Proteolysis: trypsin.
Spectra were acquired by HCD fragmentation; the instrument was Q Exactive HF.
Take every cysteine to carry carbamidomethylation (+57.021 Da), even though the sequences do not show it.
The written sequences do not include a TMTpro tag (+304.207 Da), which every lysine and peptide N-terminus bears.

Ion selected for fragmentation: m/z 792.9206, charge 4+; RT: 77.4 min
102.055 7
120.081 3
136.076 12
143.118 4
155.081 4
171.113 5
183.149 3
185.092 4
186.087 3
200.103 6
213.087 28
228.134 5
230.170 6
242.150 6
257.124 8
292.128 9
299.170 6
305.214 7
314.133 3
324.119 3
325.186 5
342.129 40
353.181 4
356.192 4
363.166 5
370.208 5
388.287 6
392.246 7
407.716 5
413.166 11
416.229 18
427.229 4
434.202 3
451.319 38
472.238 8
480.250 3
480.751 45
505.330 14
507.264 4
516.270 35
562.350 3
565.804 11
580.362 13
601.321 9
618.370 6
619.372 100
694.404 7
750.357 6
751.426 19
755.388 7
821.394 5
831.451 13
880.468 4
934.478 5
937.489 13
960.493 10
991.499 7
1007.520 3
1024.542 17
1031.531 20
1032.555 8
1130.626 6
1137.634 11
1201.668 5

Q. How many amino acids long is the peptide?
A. Number of residues: 26.

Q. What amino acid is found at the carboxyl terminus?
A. K (lysine).

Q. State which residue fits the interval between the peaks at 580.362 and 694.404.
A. Gap of 114.042 observed, consistent with residue mass 114.043 for asparagine (N).

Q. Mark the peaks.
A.
* 102.06 = imm E
* 136.08 = imm Y
* 143.12 = int(AV-CO)
* 171.11 = int(AV)
* 185.09 = int(PD-CO)
* 186.09 = int(QG)
* 200.10 = int(GAA)
* 213.09 = int(PD)
* 228.13 = int(IN)
* 242.15 = int(AVA)
* 257.12 = int(QGA)
* 292.13 = int(AYG)
* 299.17 = int(AVQ)
* 305.21 = cleaved tag
* 324.12 = int(PDE-H2O)
* 325.19 = int(INP)
* 342.13 = int(PDE)
* 356.19 = int(AVQG)
* 363.17 = int(AYGA)
* 370.21 = int(AAVQ)
* 392.25 = b(1)
* 413.17 = int(PDEA)
* 451.32 = y(1)
* 505.33 = b(2)
* 562.35 = y(2)-H2O
* 580.36 = y(2)
* 619.37 = b(3)
* 694.40 = y(3)
* 751.43 = y(4)
* 831.45 = b(5)
* 880.47 = y(5)
* 937.49 = y(6)
* 960.49 = b(6)
* 1031.53 = b(7)

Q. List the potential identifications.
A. SINPDEAVAYGAAVQGAILSGEGNEK
P(correct): 99%

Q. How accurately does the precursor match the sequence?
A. Computed m/z 792.9222, giving -2.0 ppm error.

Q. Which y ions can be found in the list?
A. y1, y2, y3, y4, y5 and y6.